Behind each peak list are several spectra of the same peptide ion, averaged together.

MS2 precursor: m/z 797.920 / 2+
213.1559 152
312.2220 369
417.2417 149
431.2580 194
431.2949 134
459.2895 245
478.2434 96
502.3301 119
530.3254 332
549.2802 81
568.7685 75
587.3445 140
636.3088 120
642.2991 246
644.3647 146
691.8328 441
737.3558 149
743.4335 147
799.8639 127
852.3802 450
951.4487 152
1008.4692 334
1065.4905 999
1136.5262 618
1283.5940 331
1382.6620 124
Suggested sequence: IVVFAGGVDTSATETK (99%)
Chemical formula: C70H115N17O25
Calculated monoisotopic mass: 1593.8250 Da
Matched intensity: 95%
Bond coverage: 11 of 15
Interpreted peaks: 478.2434 (y4), 549.2802 (y5), 636.3088 (y6), 737.3558 (y7), 852.3802 (y8), 951.4487 (y9), 1008.4692 (y10), 1065.4905 (y11), 1136.5262 (y12), 568.7685 (y12 2+), 1283.5940 (y13), 642.2991 (y13 2+), 1382.6620 (y14), 691.8328 (y14 2+), 213.1559 (b2), 312.2220 (b3), 459.2895 (b4), 530.3254 (b5), 587.3445 (b6), 644.3647 (b7), 743.4335 (b8), 431.2949 (a4), 502.3301 (a5), 417.2417 (internal-VVFA)

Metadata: The material is from Zea mays. For these spectra the fragmentation method was CID.